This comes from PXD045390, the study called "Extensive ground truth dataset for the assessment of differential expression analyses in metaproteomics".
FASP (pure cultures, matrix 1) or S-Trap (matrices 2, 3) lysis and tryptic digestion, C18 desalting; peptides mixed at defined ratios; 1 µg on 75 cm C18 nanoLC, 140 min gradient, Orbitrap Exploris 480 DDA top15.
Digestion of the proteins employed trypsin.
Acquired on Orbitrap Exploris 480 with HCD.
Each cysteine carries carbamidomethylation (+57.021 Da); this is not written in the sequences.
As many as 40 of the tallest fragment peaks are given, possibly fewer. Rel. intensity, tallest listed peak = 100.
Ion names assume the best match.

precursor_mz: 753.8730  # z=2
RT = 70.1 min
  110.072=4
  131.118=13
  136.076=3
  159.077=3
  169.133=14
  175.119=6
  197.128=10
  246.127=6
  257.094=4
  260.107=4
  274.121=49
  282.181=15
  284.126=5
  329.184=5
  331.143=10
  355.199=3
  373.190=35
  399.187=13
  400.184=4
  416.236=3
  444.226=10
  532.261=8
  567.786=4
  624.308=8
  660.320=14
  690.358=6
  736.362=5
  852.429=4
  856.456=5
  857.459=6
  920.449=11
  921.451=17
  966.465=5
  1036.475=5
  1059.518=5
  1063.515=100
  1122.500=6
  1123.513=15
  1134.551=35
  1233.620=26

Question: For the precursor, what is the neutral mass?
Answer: Neutral mass: 1505.731 Da; formula: (m/z − 1.00728) × 2.

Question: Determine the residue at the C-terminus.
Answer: Arginine, symbol R.

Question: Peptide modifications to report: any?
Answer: No modifications to list.

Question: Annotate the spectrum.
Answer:
175.119 y1
624.308 y5
966.465 y8
1063.515 y9
532.261 y9²⁺
1134.551 y10
1233.620 y11
274.121 b2
373.190 b3
444.226 b4
246.127 a2
260.107 CV internal
331.143 CVA internal
136.076 immonium Y

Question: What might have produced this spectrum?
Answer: LCVAPNVEAQYSR (near certain, 99%)

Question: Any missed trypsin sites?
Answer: Zero.

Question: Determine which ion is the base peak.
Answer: For m/z 1063.515, the assignment is y9: the last 9 residues (PNVEAQYSR), charge 1+.

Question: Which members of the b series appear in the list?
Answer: b2, b3 and b4.

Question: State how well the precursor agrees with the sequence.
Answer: +1.2 ppm, based on a calculated m/z of 753.8721.